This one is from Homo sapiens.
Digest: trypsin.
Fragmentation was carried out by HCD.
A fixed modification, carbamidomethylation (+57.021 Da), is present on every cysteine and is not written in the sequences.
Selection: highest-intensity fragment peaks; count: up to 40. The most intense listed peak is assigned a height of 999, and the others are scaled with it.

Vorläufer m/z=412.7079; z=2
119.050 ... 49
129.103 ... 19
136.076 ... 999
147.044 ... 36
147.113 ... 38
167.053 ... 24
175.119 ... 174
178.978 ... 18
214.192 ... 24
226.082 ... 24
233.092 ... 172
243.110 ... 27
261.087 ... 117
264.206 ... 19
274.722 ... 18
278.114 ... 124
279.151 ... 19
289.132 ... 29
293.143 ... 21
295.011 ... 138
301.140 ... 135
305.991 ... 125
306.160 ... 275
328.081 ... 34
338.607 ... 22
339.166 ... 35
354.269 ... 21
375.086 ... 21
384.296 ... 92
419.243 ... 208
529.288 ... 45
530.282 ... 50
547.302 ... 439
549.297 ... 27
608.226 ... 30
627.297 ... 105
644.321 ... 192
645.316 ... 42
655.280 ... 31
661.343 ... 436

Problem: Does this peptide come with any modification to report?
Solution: No.

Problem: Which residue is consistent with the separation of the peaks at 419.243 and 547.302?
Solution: The observed gap, 128.059, agrees with the residue mass of glutamine (Q), 128.059.

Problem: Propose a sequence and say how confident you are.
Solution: YNQLMR (0.99)

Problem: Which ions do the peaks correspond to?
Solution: {"136.08": "imm Y", "175.12": "y1", "243.11": "internal NQ", "261.09": "b2-NH3", "278.11": "b2", "289.13": "y2-NH3", "306.16": "y2", "419.24": "y3", "529.29": "y4-H2O", "547.30": "y4", "644.32": "y5-NH3", "661.34": "y5"}